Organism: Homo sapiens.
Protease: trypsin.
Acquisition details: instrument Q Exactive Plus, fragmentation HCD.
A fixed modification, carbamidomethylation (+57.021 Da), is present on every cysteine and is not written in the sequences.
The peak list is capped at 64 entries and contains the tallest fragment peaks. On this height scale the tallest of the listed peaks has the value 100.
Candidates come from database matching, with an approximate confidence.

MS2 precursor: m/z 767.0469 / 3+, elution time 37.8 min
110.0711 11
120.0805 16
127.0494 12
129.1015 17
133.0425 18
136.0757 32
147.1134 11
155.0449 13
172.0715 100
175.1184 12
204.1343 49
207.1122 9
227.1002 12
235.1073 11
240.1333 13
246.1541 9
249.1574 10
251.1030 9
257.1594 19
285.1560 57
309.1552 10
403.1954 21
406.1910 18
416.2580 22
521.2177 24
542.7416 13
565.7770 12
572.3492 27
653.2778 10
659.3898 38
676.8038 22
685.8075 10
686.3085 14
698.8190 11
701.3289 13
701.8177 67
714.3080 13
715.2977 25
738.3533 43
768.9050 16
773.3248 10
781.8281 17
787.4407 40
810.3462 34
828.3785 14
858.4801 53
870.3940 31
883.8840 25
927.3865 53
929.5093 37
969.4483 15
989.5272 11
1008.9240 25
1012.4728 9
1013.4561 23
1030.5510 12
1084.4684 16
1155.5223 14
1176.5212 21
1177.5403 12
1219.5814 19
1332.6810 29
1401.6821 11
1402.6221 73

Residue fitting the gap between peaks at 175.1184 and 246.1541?
Subtraction gives 71.0357, which matches the residue mass of alanine (A) (71.0371).

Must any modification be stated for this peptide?
No, none.

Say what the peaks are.
175.12,y1 +R
246.15,y2 +A
416.26,y4 +GL
572.35,y6 +GV
659.39,y7 +S
787.44,y8 +Q
858.48,y9 +A
929.51,y10 +A
1030.55,y11 +T
714.31,b6
870.39,b8 +GV
969.45,b9 +V
1084.47,b10 +D
542.74,b10++
1155.52,b11 +A
685.81,b13++ +NT
676.80,b13-H2O++
883.88,b18-H2O++
686.31,a6
110.07,immonium H

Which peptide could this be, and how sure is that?
SWMHTAGVVDANTAAQSGVGLAR 99%

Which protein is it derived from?
Transcription factor COE3 (EBF3, Q9H4W6), residues 29 to 51.

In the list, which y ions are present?
y1, y2, y4, y6, y7, y8, y9, y10 and y11.